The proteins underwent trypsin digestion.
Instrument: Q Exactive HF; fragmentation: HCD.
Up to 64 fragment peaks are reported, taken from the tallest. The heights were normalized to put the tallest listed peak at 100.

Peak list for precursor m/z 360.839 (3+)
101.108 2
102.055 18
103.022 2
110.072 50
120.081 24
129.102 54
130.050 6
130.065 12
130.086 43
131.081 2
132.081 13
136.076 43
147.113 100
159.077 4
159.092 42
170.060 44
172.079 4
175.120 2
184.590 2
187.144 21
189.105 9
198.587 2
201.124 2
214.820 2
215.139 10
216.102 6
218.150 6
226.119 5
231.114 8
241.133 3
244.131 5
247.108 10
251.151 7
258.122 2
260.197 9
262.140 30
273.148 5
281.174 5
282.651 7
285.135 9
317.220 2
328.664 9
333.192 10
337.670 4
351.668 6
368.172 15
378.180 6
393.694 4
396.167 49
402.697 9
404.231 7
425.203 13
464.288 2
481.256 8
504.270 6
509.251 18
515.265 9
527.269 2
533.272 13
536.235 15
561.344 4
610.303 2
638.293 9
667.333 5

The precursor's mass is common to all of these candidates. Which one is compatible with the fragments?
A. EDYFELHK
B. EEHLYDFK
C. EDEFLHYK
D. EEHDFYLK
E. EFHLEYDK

E fits best.

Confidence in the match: 99%
Interpreted peaks: 147.113 is y1, 129.102 is y1-H2O, 110.072 is immonium H, 396.167 is b3-H2O, 136.076 is immonium Y, 130.086 is y1-NH3, 262.140 is y2, 120.081 is immonium F, 509.251 is b4-H2O, 102.055 is a1, 536.235 is y4-H2O, 425.203 is y3, 402.697 is y6 2+, 285.135 is int. FH, 638.293 is b5-H2O, 251.151 is int. HL, 244.131 is y2-H2O, 667.333 is y5, 393.694 is y6-H2O 2+, 198.587 is b3-H2O 2+, 527.269 is b4, 101.108 is immonium K